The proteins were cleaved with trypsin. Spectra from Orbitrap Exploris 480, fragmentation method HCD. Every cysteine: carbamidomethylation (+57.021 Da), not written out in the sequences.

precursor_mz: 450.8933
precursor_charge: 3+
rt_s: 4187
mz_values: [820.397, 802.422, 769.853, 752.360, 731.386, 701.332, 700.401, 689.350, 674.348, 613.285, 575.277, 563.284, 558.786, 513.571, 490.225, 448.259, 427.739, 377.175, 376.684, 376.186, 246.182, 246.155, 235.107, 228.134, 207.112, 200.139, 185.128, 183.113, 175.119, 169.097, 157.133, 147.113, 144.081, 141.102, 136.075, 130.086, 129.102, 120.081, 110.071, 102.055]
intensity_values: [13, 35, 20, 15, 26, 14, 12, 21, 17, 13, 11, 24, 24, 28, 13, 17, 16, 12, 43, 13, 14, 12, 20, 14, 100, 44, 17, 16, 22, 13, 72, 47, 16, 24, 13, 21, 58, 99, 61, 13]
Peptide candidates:
  SFDFHQLSLEK: 0.90
Mods: none | Monoisotopic mass: 1349.6616 Da | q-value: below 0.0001 | Neutral mass: 1349.658 Da
Ion assignments: 207.112 -> a2, 120.081 -> immonium F, 110.071 -> immonium H, 129.102 -> y1-H2O, 147.113 -> y1, 558.786 -> y9 2+, 130.086 -> y1-NH3, 235.107 -> b2, 427.739 -> y7 2+, 102.055 -> immonium E, 700.401 -> y6-NH3